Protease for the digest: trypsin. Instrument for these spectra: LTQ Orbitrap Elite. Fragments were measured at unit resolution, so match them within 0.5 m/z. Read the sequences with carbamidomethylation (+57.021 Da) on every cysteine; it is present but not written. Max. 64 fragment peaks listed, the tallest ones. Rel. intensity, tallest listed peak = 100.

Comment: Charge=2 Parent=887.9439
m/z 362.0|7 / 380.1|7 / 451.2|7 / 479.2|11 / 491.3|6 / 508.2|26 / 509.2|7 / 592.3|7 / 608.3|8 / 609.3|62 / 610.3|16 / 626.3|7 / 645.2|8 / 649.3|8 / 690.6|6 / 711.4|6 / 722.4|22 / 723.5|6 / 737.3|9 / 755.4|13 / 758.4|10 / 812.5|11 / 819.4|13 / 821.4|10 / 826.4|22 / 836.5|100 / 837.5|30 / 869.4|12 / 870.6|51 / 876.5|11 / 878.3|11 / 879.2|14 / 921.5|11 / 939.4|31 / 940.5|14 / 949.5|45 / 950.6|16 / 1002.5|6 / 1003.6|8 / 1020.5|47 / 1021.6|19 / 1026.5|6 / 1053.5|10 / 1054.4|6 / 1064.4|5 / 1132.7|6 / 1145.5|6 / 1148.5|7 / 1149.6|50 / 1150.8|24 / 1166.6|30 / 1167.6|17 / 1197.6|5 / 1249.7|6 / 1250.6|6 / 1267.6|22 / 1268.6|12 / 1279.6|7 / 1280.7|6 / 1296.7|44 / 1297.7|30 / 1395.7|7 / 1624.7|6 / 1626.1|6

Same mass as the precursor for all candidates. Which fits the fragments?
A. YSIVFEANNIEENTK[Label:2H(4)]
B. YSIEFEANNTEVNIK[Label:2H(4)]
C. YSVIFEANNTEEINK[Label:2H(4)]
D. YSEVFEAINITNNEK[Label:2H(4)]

The answer is D.

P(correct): 99%
Fragment annotation:
362.0	b3-18
380.1	b3
451.2	a4
479.2	b4
491.3	y4-17
508.2	y4
509.2	y4 13C
592.3	y5-17
608.3	b5-18
609.3	y5
610.3	y5 13C
626.3	b5
722.4	y6
723.5	y6 13C
737.3	b6-18
755.4	b6
819.4	y7-17
826.4	b7
836.5	y7
837.5	y7 13C
879.2	parent-18^2
921.5	b8-18
939.4	b8
940.5	b8 13C
949.5	y8
950.6	y8 13C
1002.5	y9-18
1003.6	y9-17
1020.5	y9
1021.6	y9 13C
1053.5	b9
1054.4	b9 13C
1132.7	y10-17
1148.5	b10-18
1149.6	y10
1150.8	y10 13C
1166.6	b10
1167.6	b10 13C
1249.7	b11-18
1267.6	b11
1268.6	b11 13C
1279.6	y11-17
1280.7	y11-17 13C
1296.7	y11
1297.7	y11 13C
1395.7	y12
1624.7	b14